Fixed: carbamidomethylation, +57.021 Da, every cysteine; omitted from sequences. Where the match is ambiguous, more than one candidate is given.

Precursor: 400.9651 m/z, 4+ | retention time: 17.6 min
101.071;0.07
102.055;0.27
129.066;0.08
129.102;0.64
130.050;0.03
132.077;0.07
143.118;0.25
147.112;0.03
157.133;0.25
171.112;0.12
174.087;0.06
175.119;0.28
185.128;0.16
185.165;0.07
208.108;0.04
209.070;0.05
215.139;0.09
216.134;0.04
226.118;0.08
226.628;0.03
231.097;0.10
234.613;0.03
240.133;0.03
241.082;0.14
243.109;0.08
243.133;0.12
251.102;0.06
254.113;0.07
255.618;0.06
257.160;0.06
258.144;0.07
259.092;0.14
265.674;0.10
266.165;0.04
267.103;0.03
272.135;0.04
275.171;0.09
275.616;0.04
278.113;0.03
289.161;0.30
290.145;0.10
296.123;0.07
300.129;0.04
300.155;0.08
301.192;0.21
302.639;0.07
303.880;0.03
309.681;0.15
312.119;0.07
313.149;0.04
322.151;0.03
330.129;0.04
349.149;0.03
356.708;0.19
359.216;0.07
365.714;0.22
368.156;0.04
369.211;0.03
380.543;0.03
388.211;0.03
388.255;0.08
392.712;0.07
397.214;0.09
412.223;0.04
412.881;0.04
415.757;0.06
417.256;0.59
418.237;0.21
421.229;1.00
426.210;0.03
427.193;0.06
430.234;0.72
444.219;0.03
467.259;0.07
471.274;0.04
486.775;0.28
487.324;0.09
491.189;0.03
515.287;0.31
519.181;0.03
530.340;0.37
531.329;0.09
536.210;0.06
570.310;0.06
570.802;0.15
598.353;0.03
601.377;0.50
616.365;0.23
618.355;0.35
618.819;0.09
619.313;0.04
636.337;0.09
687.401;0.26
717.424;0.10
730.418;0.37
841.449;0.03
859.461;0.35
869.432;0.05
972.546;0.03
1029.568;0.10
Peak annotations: 175.119 -> y1 +R; 289.161 -> y2 +N; 417.256 -> y3 +K; 530.340 -> y4 +L; 265.674 -> y4++; 601.377 -> y5 +A; 301.192 -> y5++; 730.418 -> y6 +E; 365.714 -> y6++; 859.461 -> y7 +E; 430.234 -> y7++; 972.546 -> y8 +I; 486.775 -> y8++; 1029.568 -> y9 +G; 515.287 -> y9++; 636.337 -> y11++ +NQ; 467.259 -> y12+++ +K; 444.219 -> b4; 272.135 -> y2-NH3; 257.160 -> y4-NH3++; 356.708 -> y6-H2O++; 841.449 -> y7-H2O; 421.229 -> y7-H2O++; 570.310 -> y10-H2O++; 570.802 -> y10-NH3++; 313.149 -> b3-NH3; 426.210 -> b4-H2O; 427.193 -> b4-NH3; 174.087 -> a2; 143.118 -> int(GI-CO); 157.133 -> int(AL-CO); 171.112 -> int(GI); 185.128 -> int(AL); 215.139 -> int(IE-CO); 216.134 -> int(SK); 231.097 -> int(EE-CO); 241.082 -> int(EE-H2O); 243.109 -> int(NQ); 243.133 -> int(IE); 259.092 -> int(EE); 300.129 -> int(NQG); 300.155 -> int(GIE); 312.119 -> int(EEA-H2O); 330.129 -> int(EEA); 101.071 -> Q immonium; 102.055 -> E immonium
Leading candidate: NSKNQGIEEALKNR
Posterior probability: 99%
Modifications: none
Explained intensity: 66%
Backbone bonds with an ion: 12 of 13
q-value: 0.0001
Protein match: Vinculin (VCL, P18206)
Location: 217-230
Residues the ladder does not order: N1-S2

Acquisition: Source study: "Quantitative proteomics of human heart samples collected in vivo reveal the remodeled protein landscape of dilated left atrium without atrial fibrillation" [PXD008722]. In terms of species, the sample is from Homo sapiens. Experimental condition: material: right atrium biopsy; clinical group: mitral valve regurgitation; fraction: 3. Enzyme used for proteolysis: trypsin. How were the spectra acquired? On Q Exactive, using HCD.